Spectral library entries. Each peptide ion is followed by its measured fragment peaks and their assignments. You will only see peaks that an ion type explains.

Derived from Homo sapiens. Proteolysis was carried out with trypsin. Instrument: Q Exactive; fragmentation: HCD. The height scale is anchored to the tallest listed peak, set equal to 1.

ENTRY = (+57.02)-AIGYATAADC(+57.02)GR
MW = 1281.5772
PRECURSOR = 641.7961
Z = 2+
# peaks
129.066 / 0.02 "b1"; 133.043 / 0.04 "imm C(cam)"; 136.076 / 0.39 "imm Y";
143.118 / 0.04 "IG-CO internal"; 155.082 / 0.02 "AT-H2O internal"; 158.092 / 0.03 "y1-NH3";
171.113 / 0.03 "IG internal"; 173.092 / 0.03 "AT internal"; 175.120 / 0.13 "y1";
193.097 / 0.13 "GY-CO internal"; 214.155 / 1.00 "a2"; 221.093 / 0.02 "GY internal";
232.141 / 0.03 "y2"; 242.150 / 0.13 "b2"; 299.172 / 0.19 "b3";
392.172 / 0.13 "y3"; 507.200 / 0.02 "y4"; 578.239 / 0.03 "y5";
649.276 / 0.04 "y6"; 750.322 / 0.08 "y7"; 821.353 / 0.08 "y8";
984.426 / 0.04 "y9"; 1023.427 / 0.01 "y10-H2O"; 1041.442 / 0.25 "y10"
Estimated confidence: fairly high